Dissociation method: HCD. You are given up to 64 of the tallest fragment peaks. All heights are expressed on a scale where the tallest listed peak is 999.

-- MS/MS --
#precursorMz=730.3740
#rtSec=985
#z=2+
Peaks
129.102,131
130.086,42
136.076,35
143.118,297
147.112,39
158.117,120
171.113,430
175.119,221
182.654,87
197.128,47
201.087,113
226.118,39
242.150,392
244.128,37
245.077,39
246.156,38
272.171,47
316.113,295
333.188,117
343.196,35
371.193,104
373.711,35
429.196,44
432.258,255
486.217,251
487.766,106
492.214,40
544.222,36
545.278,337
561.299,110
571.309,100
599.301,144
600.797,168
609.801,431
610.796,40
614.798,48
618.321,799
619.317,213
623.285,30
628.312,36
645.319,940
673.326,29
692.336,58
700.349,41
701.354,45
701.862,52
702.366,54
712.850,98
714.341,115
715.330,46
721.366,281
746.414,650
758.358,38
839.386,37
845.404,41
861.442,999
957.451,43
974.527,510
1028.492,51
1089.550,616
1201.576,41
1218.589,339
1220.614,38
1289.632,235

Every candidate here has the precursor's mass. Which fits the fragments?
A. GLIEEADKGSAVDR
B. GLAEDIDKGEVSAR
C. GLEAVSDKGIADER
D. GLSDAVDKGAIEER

B fits best. Count of matched b and y ions: 5 for A, 24 for B, 8 for C and 5 for D.

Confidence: 99%
Identified fragments: 143.118 [a2], 171.113 [b2], 175.119 [y1], 201.087 [internal-AE], 242.150 [b3], 244.128 [internal-DK], 245.077 [internal-ED], 246.156 [y2], 316.113 [internal-AED], 333.188 [y3], 343.196 [a4], 371.193 [b4], 373.711 [y7^2+], 429.196 [internal-LAED], 432.258 [y4], 486.217 [b5], 487.766 [y9^2+], 545.278 [y10^2+], 561.299 [y5], 571.309 [a6], 599.301 [b6], 600.797 [y11-H2O^2+], 609.801 [y11^2+], 618.321 [y6], 645.319 [y12^2+], 701.862 [y13^2+], 702.366 [y13^2+ M+1], 721.366 [p-H2O^2+], 746.414 [y7], 861.442 [y8], 974.527 [y9], 1028.492 [b10], 1089.550 [y10], 1201.576 [y11-NH3], 1218.589 [y11], 1289.632 [y12]